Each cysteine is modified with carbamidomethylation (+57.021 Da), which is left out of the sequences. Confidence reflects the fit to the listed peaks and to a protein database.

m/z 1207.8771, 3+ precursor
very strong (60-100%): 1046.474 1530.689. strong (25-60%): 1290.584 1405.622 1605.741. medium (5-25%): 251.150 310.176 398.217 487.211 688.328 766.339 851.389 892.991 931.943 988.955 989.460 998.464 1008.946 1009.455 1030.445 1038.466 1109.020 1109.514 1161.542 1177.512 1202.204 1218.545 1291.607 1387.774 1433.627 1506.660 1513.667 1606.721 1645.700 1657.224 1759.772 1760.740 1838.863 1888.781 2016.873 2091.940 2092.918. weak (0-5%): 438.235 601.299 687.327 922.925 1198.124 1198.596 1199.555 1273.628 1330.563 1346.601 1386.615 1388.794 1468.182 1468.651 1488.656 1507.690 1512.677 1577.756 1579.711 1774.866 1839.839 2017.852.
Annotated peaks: y2 = 310.176, y3 = 438.235, int. KEND = 487.211, y4 = 601.299, y5 = 688.328, y6 = 851.389, b16-H2O^2+ = 922.925, b16^2+ = 931.943, b17^2+ = 988.955, b17^2+ isotope = 989.460, y7 = 998.464, y16^2+ = 1008.946, y16^2+ isotope = 1009.455, b9 = 1030.445, b18^2+ = 1046.474, y18^2+ = 1109.020, y18^2+ isotope = 1109.514, y8 = 1161.542, b10 = 1177.512, p-NH3^3+ = 1202.204, y9 = 1218.545, b11 = 1290.584, y10 = 1346.601, b12 = 1405.622, y11 = 1433.627, b13-H2O = 1488.656, b13 = 1506.660, y12-H2O = 1512.677, y12-NH3 = 1513.667, y12 = 1530.689, b14 = 1605.741, y13 = 1645.700, y14 = 1759.772, y15 = 1888.781, y16 = 2016.873, b18 = 2091.940
Call: AESDEDRNLFIDTVKENDPSQGYFYSYQYK (confidence 99%)
Calculated mass: 3620.6220 Da
Mass error: -3.4 ppm
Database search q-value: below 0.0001
Protein: Uncharacterized protein (100118159, A0A7M7G394)
Species: Nasonia vitripennis
Order taken from the database: A1-L9, Y29-K30

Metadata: The biological source of the sample is Nasonia vitripennis. Enzyme: trypsin. Analysis was carried out on Q Exactive HF.